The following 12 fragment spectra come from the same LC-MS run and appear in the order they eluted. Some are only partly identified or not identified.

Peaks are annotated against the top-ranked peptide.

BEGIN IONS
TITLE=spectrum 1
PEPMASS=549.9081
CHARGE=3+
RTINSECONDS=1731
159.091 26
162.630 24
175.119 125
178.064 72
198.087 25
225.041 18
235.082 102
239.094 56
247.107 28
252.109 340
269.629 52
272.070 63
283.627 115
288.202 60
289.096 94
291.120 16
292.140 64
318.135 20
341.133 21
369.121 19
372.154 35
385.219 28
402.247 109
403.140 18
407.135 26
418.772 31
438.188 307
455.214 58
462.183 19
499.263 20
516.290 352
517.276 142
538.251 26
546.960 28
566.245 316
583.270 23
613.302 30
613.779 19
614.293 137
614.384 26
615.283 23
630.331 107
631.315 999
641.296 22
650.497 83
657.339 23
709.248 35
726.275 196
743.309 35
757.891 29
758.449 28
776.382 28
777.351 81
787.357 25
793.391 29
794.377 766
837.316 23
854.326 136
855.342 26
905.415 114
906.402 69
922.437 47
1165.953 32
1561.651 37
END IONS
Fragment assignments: y1 +R at 175.12 | y2 +I at 288.20 | y3 +N at 402.25 | y4 +N at 516.29 | y5 +N(deam) at 631.32 | y6 +Y at 794.38 | y7 +Q at 922.44 | b2 +NH at 252.11 | b3 +W at 438.19 | b4 +Q at 566.25 | b4^2+ at 283.63 | b5 +C(cam) at 726.28 | b6 +Q at 854.33 | y3-NH3 at 385.22 | y4-NH3 at 499.26 | y5-NH3 at 614.29 | y6-NH3 at 777.35 | y7-NH3 at 905.42 | b2-NH3 at 235.08 | b5-NH3 at 709.25 | b6-NH3 at 837.32 | a4 at 538.25 | internal QC(cam) at 289.10 | immonium W at 159.09
Candidate peptides:
#1 NHWQC(cam)QYN(deam)NNIR, probability 0.75
#2 NHWQC(cam)QYNN(deam)NIR, probability 0.25

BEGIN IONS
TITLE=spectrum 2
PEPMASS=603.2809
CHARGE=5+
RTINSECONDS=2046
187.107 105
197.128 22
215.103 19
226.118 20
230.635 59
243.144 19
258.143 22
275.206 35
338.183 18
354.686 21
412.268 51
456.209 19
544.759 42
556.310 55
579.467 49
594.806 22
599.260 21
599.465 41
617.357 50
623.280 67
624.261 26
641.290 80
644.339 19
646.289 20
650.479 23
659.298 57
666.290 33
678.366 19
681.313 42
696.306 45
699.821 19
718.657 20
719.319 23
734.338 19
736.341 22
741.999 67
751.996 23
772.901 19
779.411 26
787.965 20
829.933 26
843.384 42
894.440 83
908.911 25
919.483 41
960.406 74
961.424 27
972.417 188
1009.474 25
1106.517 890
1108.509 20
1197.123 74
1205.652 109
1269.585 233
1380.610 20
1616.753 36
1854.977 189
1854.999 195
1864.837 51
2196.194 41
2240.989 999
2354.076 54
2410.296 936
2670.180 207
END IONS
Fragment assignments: y2 +KK at 275.21 | y3 +H at 412.27 | y5 +HE at 678.37 | y6 +T at 779.41 | y7 +D at 894.44 | y8 +D at 1009.47 | y9 +P at 1106.52 | y10 +Y at 1269.59 | y11^2+ +E at 699.82 | y13 +AF at 1616.75 | y18^3+ at 718.66 | y19 +S at 2240.99 | y20 +I at 2354.08 | b7 at 659.30 | b15^2+ at 734.34 | y9-H2O^2+ at 544.76 | y11-H2O at 1380.61 | b7-H2O at 641.29
Candidate peptides:
#1 LGQN(deam)GSTISNSHAQAFEYPDDTHEHKK, probability 0.95

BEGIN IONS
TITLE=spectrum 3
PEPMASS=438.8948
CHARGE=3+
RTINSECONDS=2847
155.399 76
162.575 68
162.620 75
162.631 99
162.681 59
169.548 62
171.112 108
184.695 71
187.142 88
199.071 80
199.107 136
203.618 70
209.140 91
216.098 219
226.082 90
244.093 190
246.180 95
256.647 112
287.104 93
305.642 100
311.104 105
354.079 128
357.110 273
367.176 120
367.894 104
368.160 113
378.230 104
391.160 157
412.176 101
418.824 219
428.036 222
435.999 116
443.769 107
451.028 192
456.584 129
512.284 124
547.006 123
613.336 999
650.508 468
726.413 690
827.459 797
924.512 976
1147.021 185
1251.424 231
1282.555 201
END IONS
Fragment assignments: y2 +VK at 246.18 | y4 +EH at 512.28 | y4^2+ at 256.65 | y5 +T at 613.34 | y6 +L at 726.41 | y7 +T at 827.46 | y8 +P at 924.51 | b2 +NE at 244.09 | b3 +F at 391.16 | b2-H2O at 226.08 | a2 at 216.10 | internal PT-CO at 171.11 | internal PT at 199.11
Candidate peptides:
#1 NEFPTLTEHVK, probability 0.99

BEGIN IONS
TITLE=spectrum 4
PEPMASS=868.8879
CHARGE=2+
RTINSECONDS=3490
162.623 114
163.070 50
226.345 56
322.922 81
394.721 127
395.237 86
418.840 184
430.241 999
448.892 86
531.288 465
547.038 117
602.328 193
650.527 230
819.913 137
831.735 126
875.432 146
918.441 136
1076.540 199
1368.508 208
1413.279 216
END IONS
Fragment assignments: y4 at 430.24 | y5 +T at 531.29 | y6 +A at 602.33 | y8 +C(cam)L at 875.43
Candidate peptides:
#1 ANN(deam)GGC(cam)SSLC(cam)LATPTGR, probability 0.65
#2 AN(deam)NGGC(cam)SSLC(cam)LATPTGR, probability 0.20

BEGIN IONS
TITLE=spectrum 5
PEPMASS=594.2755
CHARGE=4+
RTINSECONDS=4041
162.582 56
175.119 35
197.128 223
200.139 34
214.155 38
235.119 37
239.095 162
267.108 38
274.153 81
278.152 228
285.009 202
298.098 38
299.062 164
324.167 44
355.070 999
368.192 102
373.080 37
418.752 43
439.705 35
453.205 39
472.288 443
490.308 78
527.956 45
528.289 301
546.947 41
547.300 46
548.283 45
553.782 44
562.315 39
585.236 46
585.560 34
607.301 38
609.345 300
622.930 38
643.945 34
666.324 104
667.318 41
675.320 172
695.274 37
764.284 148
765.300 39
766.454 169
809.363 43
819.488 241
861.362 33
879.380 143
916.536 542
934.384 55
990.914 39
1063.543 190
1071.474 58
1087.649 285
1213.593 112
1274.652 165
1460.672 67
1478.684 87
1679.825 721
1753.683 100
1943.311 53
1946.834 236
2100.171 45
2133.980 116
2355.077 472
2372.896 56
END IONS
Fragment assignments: y2 +MK at 278.15 | y4 +LV at 490.31 | y6 +YL at 766.45 | y8 +C(cam)H at 1063.54 | y11^2+ +GND at 675.32 | y12 +E at 1478.68 | y16 at 1946.83 | y11-H2O^2+ at 666.32 | y12-H2O at 1460.67 | b5-H2O at 547.30 | b5-NH3 at 548.28 | b5-H2O^2+ at 274.15 | b8-NH3 at 879.38 | b8-H2O^2+ at 439.71 | b15-H2O at 1753.68 | b16-NH3^2+ at 934.38 | b17-NH3^2+ at 990.91 | a2 at 214.16 | internal SVH at 324.17
Candidate peptides:
#1 QLSVHESDEGNDC(cam)HYLLVMK, probability 0.90

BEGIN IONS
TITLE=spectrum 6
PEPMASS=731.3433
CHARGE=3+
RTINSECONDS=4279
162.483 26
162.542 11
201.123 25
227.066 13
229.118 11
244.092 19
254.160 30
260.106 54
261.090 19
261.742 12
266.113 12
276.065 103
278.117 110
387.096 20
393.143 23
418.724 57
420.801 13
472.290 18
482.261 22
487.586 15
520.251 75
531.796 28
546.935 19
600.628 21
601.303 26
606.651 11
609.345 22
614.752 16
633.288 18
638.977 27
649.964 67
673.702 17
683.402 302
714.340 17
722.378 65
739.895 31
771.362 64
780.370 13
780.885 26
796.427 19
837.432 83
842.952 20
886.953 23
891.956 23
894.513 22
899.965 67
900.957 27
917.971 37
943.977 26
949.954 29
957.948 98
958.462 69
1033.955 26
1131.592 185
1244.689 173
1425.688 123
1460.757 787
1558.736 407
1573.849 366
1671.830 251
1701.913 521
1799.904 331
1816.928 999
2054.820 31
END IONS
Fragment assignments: y2 +C(cam)V at 278.12 | y3 +D at 393.14 | b2 +RP at 254.16 | b8^2+ at 482.26 | b9^2+ +V at 531.80 | b13 at 1558.74 | b14 +L at 1671.83 | b15 +Q at 1799.90 | b16^2+ +D at 957.95 | y2-H2O at 260.11 | b10-H3PO4 at 1131.59 | b11-H3PO4 at 1244.69 | b12-H2O at 1425.69 | b13-H3PO4 at 1460.76 | b13-NH3^2+ at 771.36 | b14-H3PO4 at 1573.85 | b15-H3PO4 at 1701.91 | b16-H3PO4 at 1816.93 | internal TV at 201.12 | internal VE at 229.12 | internal QD at 244.09 | internal DC(cam) at 276.07
Candidate peptides:
#1 RPTVESHRVS(ph)ITDLQDC(cam)V, probability 0.90
#2 RPTVESHRVSIT(ph)DLQDC(cam)V, probability 0.10

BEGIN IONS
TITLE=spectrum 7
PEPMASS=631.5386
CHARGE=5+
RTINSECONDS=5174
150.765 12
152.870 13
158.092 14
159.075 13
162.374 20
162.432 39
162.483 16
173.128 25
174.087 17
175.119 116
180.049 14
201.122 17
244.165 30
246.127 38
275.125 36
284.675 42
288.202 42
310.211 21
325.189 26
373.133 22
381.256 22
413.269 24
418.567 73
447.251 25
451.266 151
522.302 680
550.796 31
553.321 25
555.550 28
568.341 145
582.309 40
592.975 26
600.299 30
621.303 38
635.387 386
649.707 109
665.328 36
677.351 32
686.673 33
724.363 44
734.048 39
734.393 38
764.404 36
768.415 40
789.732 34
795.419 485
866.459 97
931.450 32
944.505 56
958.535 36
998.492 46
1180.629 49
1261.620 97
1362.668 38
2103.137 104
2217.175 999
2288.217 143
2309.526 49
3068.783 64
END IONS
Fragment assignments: y1 +R at 175.12 | y2 +I at 288.20 | y3 +Y at 451.27 | y4 +A at 522.30 | y5 +I at 635.39 | y6 +C(cam) at 795.42 | y7 +A at 866.46 | b10^2+ at 553.32 | b20 at 2217.18 | b21 +A at 2288.22 | y1-NH3 at 158.09 | y13-NH3^2+ at 724.36 | b14-NH3^2+ at 768.42 | a2 at 174.09 | internal LNP at 325.19 | internal GDEA at 373.13
Candidate peptides:
#1 NSKPIHTTILNPHVHLIGDEAAC(cam)IAYIR, probability 0.30
#2 NSKPIHTTILNPHVHLIGEDAAC(cam)IAYIR, probability 0.30
#3 NSKPVHTTILNPHIHLIGEDAAC(cam)IAYIR, probability 0.25

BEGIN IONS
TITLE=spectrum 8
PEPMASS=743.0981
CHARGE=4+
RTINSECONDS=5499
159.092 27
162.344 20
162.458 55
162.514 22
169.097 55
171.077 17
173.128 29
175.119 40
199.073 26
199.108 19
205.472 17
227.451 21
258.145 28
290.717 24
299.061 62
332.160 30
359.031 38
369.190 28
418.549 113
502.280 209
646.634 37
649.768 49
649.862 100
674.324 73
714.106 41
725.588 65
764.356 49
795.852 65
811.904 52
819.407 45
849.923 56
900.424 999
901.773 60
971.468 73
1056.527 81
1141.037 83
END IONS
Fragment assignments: y1 +R at 175.12 | y4 +VPM at 502.28 | y6 +GD at 674.32 | y8 +PE at 900.42 | y9 +A at 971.47 | b2 +AP at 169.10 | b3 +Y at 332.16 | y20-NH3^2+ at 1056.53 | internal KE at 258.15
Candidate peptides:
#1 APYS(ph)GDVAAVTN(deam)SIRKESAAPEGDVPMR, probability 0.80

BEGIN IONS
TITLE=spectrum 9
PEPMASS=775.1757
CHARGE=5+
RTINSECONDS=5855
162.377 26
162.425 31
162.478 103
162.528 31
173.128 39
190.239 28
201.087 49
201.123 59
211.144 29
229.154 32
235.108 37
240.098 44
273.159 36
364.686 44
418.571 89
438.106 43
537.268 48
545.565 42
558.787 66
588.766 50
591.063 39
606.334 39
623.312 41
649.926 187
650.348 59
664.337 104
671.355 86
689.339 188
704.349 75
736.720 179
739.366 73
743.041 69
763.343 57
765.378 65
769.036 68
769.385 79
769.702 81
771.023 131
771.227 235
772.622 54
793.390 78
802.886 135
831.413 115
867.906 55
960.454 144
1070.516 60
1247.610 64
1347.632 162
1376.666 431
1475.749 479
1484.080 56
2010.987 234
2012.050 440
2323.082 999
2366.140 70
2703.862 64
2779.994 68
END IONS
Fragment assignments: y4 at 537.27 | y5 +L at 650.35 | y6 +D at 765.38 | y11 at 1347.63 | y17 at 2010.99 | y18^2+ +E at 1070.52 | b2 +SL at 201.12 | b10^2+ at 558.79 | b11 +M at 1247.61 | b12 +E at 1376.67 | b13 +V at 1475.75 | b14^2+ +E at 802.89 | a2 at 173.13
Candidate peptides:
#1 SLHKHELAEAMEVEQEGLVEHQPLEQDDLNFEK, probability 0.90

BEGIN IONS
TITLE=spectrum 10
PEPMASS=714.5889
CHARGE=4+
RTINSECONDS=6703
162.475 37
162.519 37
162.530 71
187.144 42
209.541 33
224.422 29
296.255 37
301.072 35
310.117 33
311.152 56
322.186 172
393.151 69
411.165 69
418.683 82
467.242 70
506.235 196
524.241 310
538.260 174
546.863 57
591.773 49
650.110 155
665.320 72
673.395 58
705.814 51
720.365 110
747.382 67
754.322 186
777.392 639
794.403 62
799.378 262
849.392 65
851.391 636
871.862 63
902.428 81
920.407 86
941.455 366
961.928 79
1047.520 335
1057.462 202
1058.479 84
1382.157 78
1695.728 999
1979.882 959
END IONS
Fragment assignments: y2 +FR at 322.19 | y4 +SE at 538.26 | y6 +SE at 754.32 | y7 +P at 851.39 | y14 at 1695.73 | y17^2+ +GGL at 961.93 | y18 +G at 1979.88 | b3 +N(deam)GH at 310.12 | b4 +T at 411.17 | b5 +L at 524.24 | b6^2+ +P at 311.15 | b7 +V at 720.37 | b8 +G at 777.39 | b10^2+ +VG at 467.24 | b12 +GG at 1047.52 | b17^2+ at 794.40 | y8-H3PO4 at 920.41 | y9-H3PO4 at 1057.46 | y14-H3PO4^2+ at 799.38 | y18-H3PO4^2+ at 941.46 | b4-H2O at 393.15 | b5-H2O at 506.24
Candidate peptides:
#1 N(deam)GHTLPVGVGGGLGLEQIHS(ph)PSESEFR, probability 0.90

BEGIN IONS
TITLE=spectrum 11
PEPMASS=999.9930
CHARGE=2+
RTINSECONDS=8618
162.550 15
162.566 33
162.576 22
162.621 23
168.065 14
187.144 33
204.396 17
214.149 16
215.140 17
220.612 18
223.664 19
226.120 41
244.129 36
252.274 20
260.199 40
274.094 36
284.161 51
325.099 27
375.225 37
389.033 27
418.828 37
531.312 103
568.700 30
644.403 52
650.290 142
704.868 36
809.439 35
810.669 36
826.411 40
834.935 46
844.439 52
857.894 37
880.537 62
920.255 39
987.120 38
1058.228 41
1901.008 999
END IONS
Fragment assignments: y2 +KL at 260.20 | y3 +D at 375.23 | y5 +GV at 531.31 | y6 +L at 644.40 | y8 +HV at 880.54 | y15^2+ at 809.44 | b2 +TL at 215.14 | b3-H3PO4 at 284.16 | a2 at 187.14
Candidate peptides:
#1 TLS(ph)TSGESLYHVLGVDKL, probability 0.75

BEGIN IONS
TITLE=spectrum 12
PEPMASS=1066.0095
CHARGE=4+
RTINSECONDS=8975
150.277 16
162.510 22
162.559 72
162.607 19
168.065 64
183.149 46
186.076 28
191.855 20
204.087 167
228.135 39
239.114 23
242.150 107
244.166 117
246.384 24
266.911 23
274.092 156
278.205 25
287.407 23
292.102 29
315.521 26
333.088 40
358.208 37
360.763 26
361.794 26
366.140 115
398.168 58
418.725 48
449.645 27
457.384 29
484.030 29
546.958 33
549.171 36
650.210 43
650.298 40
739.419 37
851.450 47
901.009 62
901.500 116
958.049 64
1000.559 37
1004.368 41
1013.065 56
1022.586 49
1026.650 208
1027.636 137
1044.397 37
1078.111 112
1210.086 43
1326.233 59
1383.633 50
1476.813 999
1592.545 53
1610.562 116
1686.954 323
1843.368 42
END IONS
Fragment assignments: y2 +PK at 244.17 | y3 +N at 358.21 | y9 at 1026.65 | y13 at 1476.81 | y15 +PI at 1686.95 | y16^2+ +N at 901.01 | y19^2+ +LQI at 1078.11 | y24^2+ at 1326.23 | b3 +N(deam)GC(cam) at 333.09 | b15 at 1610.56 | b19^2+ at 1004.37 | y18-NH3^2+ at 1013.07 | b5-H2O at 549.17 | b15-H2O at 1592.55 | internal QV at 228.14 | internal TH at 239.11 | internal LQ at 242.15 | internal PDGQ at 398.17
Candidate peptides:
#1 N(deam)GC(cam)SFASDDSDHNTTPDGQVLQINPIPDTHPLLVFVNPK, probability 0.85

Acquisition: Organism of origin: Carassius carassius. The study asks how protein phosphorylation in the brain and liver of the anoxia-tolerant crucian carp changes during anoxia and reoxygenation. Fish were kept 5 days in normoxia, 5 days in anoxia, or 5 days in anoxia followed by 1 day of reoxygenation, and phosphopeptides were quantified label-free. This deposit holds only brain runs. Sample details: material: brain; extract: phosphopeptides (TiO2 enrichment). Enzyme used for proteolysis: trypsin. The instrument in this experiment was Q Exactive.